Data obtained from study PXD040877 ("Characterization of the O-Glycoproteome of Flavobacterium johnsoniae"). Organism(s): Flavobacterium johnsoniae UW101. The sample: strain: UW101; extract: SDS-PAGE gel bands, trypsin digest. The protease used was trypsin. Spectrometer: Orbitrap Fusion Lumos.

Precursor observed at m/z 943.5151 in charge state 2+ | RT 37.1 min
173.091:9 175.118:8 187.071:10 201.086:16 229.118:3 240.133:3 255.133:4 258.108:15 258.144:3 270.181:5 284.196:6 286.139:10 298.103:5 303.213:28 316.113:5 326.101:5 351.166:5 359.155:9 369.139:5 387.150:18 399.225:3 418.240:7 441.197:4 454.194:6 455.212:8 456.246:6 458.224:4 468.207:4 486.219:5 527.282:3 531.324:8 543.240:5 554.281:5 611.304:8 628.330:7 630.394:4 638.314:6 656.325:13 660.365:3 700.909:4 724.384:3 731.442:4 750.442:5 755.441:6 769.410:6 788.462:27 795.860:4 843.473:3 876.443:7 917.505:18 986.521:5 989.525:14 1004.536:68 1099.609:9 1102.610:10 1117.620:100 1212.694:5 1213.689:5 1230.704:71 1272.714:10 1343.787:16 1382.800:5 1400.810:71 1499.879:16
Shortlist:
  AEGEVGLILSEGTVIDRK, 99%
Formula: C81H140N22O29
Calculated monoisotopic mass: 1885.0157 Da
Intensity explained: 85%
Cleavages seen: 15 of 17
From protein: Predicted NADH:flavin oxidoreductase/NADH oxidase (Fjoh_3385, A5FEG6)
Neutral mass: 1885.016 Da
Order not fixed by the main ion series: A1-E2, R17-K18
Identified fragments:
173.091 → a2
187.071 → int. EG
201.086 → b2
229.118 → int. EV
240.133 → int. GTV-H2O
258.108 → b3
258.144 → int. GTV
270.181 → int. VGL
284.196 → int. GLI
286.139 → int. GEV
298.103 → int. EGE-H2O
303.213 → y2
316.113 → int. EGE
359.155 → a4
369.139 → b4-H2O
387.150 → b4
399.225 → int. EVGL
418.240 → y3
458.224 → a5
468.207 → b5-H2O
486.219 → b5
531.324 → y4
543.240 → b6
628.330 → a7
630.394 → y5
638.314 → b7-H2O
656.325 → b7
700.909 → y13++
731.442 → y6
750.442 → y14++
769.410 → b8
788.462 → y7
843.473 → y16++
917.505 → y8
986.521 → y9-H2O
1004.536 → y9
1099.609 → y10-H2O
1117.620 → y10
1212.694 → y11-H2O
1213.689 → y11-H2O isotope
1230.704 → y11
1343.787 → y12
1382.800 → y13-H2O
1400.810 → y13
1499.879 → y14